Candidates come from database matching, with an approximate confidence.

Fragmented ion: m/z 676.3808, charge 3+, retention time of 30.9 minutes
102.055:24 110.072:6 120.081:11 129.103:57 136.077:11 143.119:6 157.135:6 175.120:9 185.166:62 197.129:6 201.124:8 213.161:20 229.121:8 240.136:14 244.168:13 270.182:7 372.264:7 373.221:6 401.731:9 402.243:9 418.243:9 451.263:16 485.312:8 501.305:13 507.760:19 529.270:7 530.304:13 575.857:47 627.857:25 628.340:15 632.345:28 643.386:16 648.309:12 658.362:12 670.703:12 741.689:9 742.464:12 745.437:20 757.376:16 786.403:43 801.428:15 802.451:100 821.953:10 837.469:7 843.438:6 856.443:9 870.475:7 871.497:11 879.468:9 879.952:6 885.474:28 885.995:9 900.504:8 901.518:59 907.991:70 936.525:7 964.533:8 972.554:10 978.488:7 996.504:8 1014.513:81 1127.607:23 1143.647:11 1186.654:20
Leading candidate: VIGGVSAEKDVTEVIQLNR
Confidence: 99%
Error: +7.2 ppm
Marked peaks: 175.120 [y1+], 402.243 [y3+], 530.304 [y4+], 643.386 [y5+], 742.464 [y6+], 871.497 [y7+], 972.554 [y8+], 1186.654 [y10+], 801.428 [y14++], 879.468 [y16++], 907.991 [y17++], 964.533 [y18++], 213.161 [b2+], 270.182 [b3+], 870.475 [y16-H2O++], 185.166 [a2+], 670.703 [precursor-NH3+++], 102.055 [imm(E)]

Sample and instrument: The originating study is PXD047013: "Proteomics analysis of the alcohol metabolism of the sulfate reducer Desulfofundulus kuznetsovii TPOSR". The sample material stems from Desulfofundulus sp. TPOSR. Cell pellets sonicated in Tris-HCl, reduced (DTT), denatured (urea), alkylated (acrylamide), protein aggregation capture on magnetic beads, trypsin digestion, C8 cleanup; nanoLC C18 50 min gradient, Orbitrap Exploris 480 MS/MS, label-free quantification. Sample details: strain: TPOSR (DSM 110707); genome: GCF_011393055.1; material: cells; treatment: lactate (20 mM) as electron donor; time: mid-exponential phase. The digest was prepared with trypsin. The measurements used Orbitrap Exploris 480 as the mass spectrometer and HCD for fragmentation.